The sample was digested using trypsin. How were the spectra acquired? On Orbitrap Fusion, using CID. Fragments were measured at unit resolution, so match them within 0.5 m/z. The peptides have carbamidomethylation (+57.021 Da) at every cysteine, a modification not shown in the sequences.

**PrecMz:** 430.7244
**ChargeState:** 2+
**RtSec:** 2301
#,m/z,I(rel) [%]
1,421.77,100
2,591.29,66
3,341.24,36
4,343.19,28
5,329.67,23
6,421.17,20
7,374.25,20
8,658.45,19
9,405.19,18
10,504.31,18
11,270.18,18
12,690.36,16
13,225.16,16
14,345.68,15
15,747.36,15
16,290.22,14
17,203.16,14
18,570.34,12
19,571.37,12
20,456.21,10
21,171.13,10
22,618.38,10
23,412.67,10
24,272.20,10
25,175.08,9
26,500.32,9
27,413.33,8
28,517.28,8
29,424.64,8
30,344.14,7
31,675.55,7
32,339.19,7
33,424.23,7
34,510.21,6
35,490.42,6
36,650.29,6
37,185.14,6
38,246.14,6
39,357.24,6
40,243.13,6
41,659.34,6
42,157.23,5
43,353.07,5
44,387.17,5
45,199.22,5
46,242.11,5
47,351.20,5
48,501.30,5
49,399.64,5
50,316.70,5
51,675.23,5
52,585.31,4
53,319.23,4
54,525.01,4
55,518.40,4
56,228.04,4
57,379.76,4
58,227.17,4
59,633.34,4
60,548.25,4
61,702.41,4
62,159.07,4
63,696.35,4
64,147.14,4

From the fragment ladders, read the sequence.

The precursor sits at m/z 430.7244 with charge 2+, so the neutral mass is 859.434 Da.

We read the y series from the C-terminus, starting from water plus a proton (19.018):
y1 175.08: +156.06 = R
y2 290.22: +115.14 = D
y3 405.19: +114.97 = D
y4 504.31: +99.12 = V
y5 591.29: +86.98 = S
y6 690.36: +99.07 = V
y7 747.36: +57.00 = G
MH+ minus the last y ion: 113.08 = L/I

Take a proton (1.007) as the start and read the b series from the N-terminus:
b2 171.13: +170.12 = possibly A + V, or G + L/I
b3 270.18: +99.05 = V
b4 357.24: +87.06 = S
b5 456.21: +98.97 = V
Whole peptide (MH+, less water) minus the last b ion: 386.22 = a stretch of undetermined residues

The match is the peptide LGVSVDDR. Its calculated mass is 859.440 Da. Note that the steps do not separate L from I.

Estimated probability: 99%
Peak labels:
175.08	y1
290.22	y2
405.19	y3
504.31	y4
591.29	y5
690.36	y6
345.68	y6++
747.36	y7
374.25	y7++
171.13	b2
270.18	b3
357.24	b4
456.21	b5
272.20	y2-H2O
387.17	y3-H2O
339.19	b4-H2O
242.11	a3
421.77	precursor-H2O++